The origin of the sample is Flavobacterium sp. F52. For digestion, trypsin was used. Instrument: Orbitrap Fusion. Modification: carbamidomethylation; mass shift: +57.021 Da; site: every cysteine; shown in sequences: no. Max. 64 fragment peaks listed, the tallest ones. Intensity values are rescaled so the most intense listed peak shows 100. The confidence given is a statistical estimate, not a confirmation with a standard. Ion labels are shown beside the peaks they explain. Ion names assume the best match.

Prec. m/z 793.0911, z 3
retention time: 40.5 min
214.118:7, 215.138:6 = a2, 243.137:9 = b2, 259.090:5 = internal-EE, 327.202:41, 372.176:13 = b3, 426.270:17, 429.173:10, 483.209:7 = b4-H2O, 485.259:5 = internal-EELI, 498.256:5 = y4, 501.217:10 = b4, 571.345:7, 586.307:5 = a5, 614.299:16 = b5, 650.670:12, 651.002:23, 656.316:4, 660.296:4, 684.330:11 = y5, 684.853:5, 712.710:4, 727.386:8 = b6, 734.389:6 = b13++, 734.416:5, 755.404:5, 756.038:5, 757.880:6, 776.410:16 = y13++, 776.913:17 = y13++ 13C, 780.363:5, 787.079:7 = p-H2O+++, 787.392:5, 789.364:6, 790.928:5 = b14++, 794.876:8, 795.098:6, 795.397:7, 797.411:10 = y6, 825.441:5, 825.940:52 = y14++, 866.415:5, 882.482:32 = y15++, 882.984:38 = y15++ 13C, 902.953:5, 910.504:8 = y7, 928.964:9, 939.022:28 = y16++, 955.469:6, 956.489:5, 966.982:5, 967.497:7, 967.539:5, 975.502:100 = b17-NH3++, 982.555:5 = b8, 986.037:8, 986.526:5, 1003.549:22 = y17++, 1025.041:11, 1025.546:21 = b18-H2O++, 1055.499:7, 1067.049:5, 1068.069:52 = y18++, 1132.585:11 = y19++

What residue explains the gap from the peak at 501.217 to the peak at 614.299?
The match is leucine or isoleucine (L/I): gap 113.082, residue mass 113.084.

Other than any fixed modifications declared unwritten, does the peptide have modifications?
No modification to report.

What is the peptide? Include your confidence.
LEEELIVRPTSEAIIWSTYK
Confidence: near certain

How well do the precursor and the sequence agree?
The calculated value is m/z 793.0932, and the resulting error is -2.6 ppm.

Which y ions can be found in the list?
y4, y5, y6, y7, y13, y14, y15, y16, y17, y18 and y19.

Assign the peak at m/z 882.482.
That's y15++ at m/z 882.482, in other words the last 15 residues (IVRPTSEAIIWSTYK), charge 2+.

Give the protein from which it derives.
Proline--tRNA ligase (proS, A0A246GAZ9, Flavobacterium columnare), residues 115 to 134 (other genes whose proteins hold it: 1).